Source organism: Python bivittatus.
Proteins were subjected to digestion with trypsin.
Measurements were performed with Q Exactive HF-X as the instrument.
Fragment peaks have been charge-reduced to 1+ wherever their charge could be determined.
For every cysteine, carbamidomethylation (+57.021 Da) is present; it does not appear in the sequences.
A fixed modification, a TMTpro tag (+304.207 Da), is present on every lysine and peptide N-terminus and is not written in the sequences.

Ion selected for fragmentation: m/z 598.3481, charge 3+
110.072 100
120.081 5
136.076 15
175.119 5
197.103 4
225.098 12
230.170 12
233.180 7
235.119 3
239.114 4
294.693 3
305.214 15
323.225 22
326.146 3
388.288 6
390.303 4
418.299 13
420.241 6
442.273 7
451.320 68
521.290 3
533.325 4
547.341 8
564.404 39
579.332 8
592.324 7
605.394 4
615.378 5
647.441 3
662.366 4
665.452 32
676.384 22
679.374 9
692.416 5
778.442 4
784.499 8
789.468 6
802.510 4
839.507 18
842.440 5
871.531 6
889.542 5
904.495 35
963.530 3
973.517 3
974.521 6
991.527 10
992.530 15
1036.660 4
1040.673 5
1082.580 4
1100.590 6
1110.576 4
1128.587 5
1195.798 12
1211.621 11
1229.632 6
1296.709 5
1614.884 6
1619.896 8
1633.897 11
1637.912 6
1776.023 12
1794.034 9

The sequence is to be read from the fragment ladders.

Converting the precursor at m/z 598.3481 (3+) to neutral mass gives 1792.022 Da.

We read the y series from the C-terminus, starting from water plus a proton (19.018):
y1 451.320: +432.302 = K(+304.21)
y2 564.404: +113.084 = L/I
y3 665.452: +101.048 = T
y4 802.510: +137.058 = H
y5 889.542: +87.032 = S
What is left from the last y ion to MH+: 903.49 = an unread stretch

b series, read from the N-terminus, starting from a proton (1.007):
b1 418.299: +417.292 = L/I with the terminal +304.21
b2 547.341: +129.042 = E
b3 676.384: +129.043 = E
b4 789.468: +113.084 = L/I
b5 904.495: +115.027 = D
b6 991.527: +87.032 = S
b7 1128.587: +137.060 = H
b8 1229.632: +101.045 = T
Difference between MH+ less water and the last b ion: 545.39 = maybe K(+304.21) + L/I; order not shown

Match: LEELDSHTIK, calculated mass 1792.023 Da. These steps cannot tell L from I.

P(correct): 99%
Marked peaks: 110.072: immonium H, 197.103: int. SH-CO, 225.098: int. SH, 239.114: int. HT, 305.214: tag ion, 326.146: int. SHT, 390.303: a1, 418.299: b1, 451.320: y1, 547.341: b2, 564.404: y2, 647.441: y3-H2O, 665.452: y3, 676.384: b3, 679.374: y9-H2O(2+), 784.499: y4-H2O, 789.468: b4, 802.510: y4, 871.531: y5-H2O, 889.542: y5, 904.495: b5, 963.530: a6, 973.517: b6-H2O, 991.527: b6, 1100.590: a7, 1110.576: b7-H2O, 1128.587: b7, 1211.621: b8-H2O, 1229.632: b8